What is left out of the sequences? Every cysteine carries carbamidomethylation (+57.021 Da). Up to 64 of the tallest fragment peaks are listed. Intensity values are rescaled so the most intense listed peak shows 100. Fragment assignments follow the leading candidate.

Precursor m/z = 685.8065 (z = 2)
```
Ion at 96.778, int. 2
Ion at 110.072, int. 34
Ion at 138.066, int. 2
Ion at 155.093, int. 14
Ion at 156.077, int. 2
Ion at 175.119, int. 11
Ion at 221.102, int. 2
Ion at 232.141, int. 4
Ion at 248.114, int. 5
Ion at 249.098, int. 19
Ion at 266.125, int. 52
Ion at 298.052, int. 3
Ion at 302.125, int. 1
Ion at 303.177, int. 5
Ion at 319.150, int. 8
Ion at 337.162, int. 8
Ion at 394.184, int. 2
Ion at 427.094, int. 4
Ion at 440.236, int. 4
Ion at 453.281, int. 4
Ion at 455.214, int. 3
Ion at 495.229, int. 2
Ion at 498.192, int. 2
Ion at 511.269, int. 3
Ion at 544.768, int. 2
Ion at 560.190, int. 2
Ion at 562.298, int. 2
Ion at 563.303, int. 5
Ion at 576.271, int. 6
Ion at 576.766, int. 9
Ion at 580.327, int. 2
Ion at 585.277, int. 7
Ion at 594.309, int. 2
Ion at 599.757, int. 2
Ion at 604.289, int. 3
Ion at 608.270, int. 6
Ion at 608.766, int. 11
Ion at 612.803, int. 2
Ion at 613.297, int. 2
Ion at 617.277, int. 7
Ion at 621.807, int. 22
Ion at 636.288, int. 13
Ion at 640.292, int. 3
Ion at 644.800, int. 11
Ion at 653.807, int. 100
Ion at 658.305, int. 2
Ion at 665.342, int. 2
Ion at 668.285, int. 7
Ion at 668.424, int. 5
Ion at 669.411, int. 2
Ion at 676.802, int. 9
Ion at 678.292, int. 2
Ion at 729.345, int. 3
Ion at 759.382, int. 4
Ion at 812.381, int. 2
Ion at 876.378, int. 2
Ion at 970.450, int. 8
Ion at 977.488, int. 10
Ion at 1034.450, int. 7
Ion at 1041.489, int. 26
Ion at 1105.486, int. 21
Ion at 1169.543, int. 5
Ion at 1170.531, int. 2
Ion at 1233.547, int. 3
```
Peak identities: 175.119 [y1], 232.141 [y2], 303.177 [y3], 440.236 [y4], 511.269 [y5], 658.305 [y6], 729.345 [y7], 876.378 [y8], 1034.450 [y10], 1105.486 [y11], 1233.547 [y12], 617.277 [y12++], 266.125 [b2], 337.162 [b3], 394.184 [b4], 495.229 [b5], 594.309 [y6-CH4SO], 665.342 [y7-CH4SO], 812.381 [y8-CH4SO], 970.450 [y10-CH4SO], 1041.489 [y11-CH4SO], 1169.543 [y12-CH4SO], 585.277 [y12-CH4SO++], 608.270 [y12-H2O++], 608.766 [y12-NH3++], 248.114 [b2-H2O], 249.098 [b2-NH3], 319.150 [b3-H2O], 653.807 [precursor-CH4SO++], 676.802 [precursor-H2O++], 110.072 [imm(H)]
Sequence: HQAGTM[Oxidation]AM[Oxidation]AHAGR
Match confidence: near certain
Lower-ranked matches: none
Mass error: +0.4 ppm
Observed mass: 1369.598 Da
Order not fixed by the main ion series: none

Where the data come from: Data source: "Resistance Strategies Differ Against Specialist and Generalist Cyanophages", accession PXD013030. Sample conditions: organism: Synechococcus; treatment: cyanophage infection. enzyme=trypsin. These are HCD spectra acquired on Q Exactive.